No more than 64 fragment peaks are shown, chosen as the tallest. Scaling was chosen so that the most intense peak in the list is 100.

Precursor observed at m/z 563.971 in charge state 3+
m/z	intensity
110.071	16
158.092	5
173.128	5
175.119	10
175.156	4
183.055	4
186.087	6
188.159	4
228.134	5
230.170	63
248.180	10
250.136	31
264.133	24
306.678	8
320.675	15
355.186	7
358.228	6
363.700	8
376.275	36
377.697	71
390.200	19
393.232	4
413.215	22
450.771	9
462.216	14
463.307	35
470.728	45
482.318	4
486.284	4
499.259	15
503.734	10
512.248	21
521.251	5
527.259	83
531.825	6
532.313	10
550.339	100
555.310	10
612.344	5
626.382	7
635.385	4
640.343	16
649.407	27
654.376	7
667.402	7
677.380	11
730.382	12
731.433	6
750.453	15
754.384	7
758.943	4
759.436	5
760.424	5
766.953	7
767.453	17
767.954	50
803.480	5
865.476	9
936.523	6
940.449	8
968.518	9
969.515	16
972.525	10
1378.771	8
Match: [+229.1629]-C[+57.0215]HLNADTVSSK[+229.1629] 0.99
PTMs: a TMT 6/10/11-plex tag on the N-terminus, carbamidomethylation on C1 and a TMT 6/10/11-plex tag on K11; Formula: C65[13C]8H122N18[15N]2O23S; Share of listed intensity explained: 67%; Bonds covered: 10 of 10; Observed mass: 1688.891 Da
Interpreted peaks:
110.071 immonium H
158.092 NA-CO internal
186.087 NA internal
228.134 LN internal
230.170 intact tag
264.133 b2 2+
320.675 b3 2+
376.275 y1
377.697 b4 2+
390.200 b1
413.215 b5 2+
462.216 b6-NH3 2+
463.307 y2
470.728 b6 2+
499.259 a2
512.248 b7-H2O 2+
521.251 b7 2+
527.259 b2
550.339 y3
612.344 a3
640.343 b3
649.407 y4
750.453 y5
754.384 b4
865.476 y6
936.523 y7
940.449 b6

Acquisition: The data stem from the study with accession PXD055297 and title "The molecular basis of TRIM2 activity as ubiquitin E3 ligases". The study's record names Homo sapiens and Mus musculus. Conditions of this sample: method: TMT isobaric labelling, high pH reversed-phase fractionation, nanoLC-MS/MS DDA; fraction: fraction 11. Enzyme: trypsin. Fragmentation used: HCD.